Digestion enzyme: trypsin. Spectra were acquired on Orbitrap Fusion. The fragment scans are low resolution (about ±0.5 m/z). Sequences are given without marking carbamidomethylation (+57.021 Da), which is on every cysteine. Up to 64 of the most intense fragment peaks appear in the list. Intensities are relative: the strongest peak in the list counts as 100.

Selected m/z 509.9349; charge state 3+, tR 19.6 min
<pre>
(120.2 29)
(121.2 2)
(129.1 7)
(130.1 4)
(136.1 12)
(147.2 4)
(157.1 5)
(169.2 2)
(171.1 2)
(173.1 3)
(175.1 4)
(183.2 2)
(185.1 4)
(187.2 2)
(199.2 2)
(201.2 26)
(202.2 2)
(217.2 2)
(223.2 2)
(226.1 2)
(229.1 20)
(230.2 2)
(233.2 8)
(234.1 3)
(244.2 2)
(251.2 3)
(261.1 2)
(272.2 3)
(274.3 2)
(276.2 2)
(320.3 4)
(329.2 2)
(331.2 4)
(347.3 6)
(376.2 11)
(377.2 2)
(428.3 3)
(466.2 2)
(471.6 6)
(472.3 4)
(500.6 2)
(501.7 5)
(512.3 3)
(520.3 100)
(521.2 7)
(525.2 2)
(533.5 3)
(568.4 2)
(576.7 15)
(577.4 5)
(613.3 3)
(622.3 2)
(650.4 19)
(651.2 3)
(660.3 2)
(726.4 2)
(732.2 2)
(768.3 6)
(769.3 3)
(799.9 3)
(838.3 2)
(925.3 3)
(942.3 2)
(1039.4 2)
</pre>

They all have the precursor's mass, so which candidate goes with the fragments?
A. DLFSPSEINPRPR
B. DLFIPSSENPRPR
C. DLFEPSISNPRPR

Select B (DLFIPSSENPRPR).

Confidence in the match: 99%
What each peak is:
* 120.2 = immonium F
* 157.1 = y(1)-H2O
* 175.1 = y(1)
* 201.2 = a(2)
* 229.1 = b(2)
* 272.2 = y(2)
* 376.2 = b(3)
* 377.2 = b(3) isotope
* 520.3 = y(9)++
* 525.2 = y(4)
* 576.7 = y(10)++
* 650.4 = y(11)++
* 768.3 = y(6)
* 769.3 = y(6) isotope
* 1039.4 = y(9)